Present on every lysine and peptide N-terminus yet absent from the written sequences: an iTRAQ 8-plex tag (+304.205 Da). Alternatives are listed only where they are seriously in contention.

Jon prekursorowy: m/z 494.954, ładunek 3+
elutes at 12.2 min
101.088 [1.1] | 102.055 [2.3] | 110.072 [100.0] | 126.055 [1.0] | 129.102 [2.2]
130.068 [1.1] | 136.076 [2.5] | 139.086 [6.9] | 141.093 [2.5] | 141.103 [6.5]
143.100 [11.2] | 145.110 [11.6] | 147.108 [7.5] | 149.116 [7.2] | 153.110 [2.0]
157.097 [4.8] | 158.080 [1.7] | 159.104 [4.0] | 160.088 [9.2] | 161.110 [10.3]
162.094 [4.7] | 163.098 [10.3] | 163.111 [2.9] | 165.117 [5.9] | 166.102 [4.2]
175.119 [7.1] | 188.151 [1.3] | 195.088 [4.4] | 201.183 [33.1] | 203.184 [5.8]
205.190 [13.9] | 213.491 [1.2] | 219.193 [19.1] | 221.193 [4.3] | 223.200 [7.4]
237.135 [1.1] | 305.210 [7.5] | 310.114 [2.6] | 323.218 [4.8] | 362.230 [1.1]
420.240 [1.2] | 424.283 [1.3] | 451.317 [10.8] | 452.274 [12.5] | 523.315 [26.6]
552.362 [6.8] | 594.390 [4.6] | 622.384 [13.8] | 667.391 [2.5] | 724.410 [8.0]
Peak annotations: 451.317: y1 +K; 552.362: y2 +T; 667.391: y3 +D; 724.410: y4 +G; 452.274: b1 +F; 523.315: b2 +A; 622.384: b3 +V; 424.283: a1; 594.390: a3; 195.088: internal HG; 237.135: internal VH; 310.114: internal HGD; 110.072: immonium H; 305.210: cleaved tag
Possible sequences:
1. FAVHGDTK	very high, 99%
Elemental formula: C53[13C]14H107N17[15N]2O18
Calculated monoisotopic mass: 1481.8452 Da
Intensity explained: 48%
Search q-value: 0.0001
Stretches of unproven order: none

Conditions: Species sampled: Acanthochromis polyacanthus. Sample details: material: whole brain; time: juvenile, 5 weeks old; extract: protein, tryptic peptides, SCX fractionated; mixed channels: control and elevated CO2 (short-term, long-term, inter-generational) for sensitive and tolerant parental phenotypes. Proteins were digested with trypsin. MS used: Q Exactive HF.